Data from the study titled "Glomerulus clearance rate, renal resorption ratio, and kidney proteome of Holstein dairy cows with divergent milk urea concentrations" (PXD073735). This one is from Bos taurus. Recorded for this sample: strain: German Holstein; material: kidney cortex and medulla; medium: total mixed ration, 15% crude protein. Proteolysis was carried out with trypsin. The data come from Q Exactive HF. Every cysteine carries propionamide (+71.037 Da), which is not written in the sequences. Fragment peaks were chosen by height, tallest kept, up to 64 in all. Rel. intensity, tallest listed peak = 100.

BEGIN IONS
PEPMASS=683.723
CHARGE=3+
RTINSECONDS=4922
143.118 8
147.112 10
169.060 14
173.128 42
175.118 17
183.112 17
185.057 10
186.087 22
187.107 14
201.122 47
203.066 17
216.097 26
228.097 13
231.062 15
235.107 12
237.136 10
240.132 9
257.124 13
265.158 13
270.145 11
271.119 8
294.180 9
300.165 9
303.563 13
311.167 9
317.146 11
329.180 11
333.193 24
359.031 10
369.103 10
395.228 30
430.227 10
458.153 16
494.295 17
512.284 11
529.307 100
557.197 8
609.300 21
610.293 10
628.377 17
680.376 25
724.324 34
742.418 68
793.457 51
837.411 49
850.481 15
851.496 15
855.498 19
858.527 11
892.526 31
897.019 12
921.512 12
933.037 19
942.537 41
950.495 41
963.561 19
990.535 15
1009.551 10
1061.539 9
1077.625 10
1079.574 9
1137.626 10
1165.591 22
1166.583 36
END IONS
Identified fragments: 529.31 y5 | 742.42 y7 | 942.54 y9 | 186.09 b2 | 855.50 y8 | 628.38 y6 | 175.12 y1 | 850.48 b9 | 990.54 b11-H2O | 169.06 b2-NH3 | 265.16 y5^2 | 257.12 b3 | 897.02 y18^2 | 921.51 b10 | 512.28 y5-NH3
Match: GQAAGRPLVASVSLNVPASVR
Assignment confidence: 99%
Other candidates: none close
Modifications: none
Molecular formula: C88H153N29O27
Calculated mass: 2048.1491 Da
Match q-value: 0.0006
Measured neutral mass: 2048.147 Da
Residues the ladder does not order: G1-Q2, A4-V9, S11-V12, P17-V20
Further peaks fit a co-eluting peptide: DDSSAVIWVTFK, charge 2, m/z 684.34; its peaks: 147.11 y1 | 231.06 b2 | 294.18 y2 | 395.23 y3 | 494.30 y4 | 680.38 y5 | 793.46 y6 | 892.53 y7 | 963.56 y8 | 1137.63 y10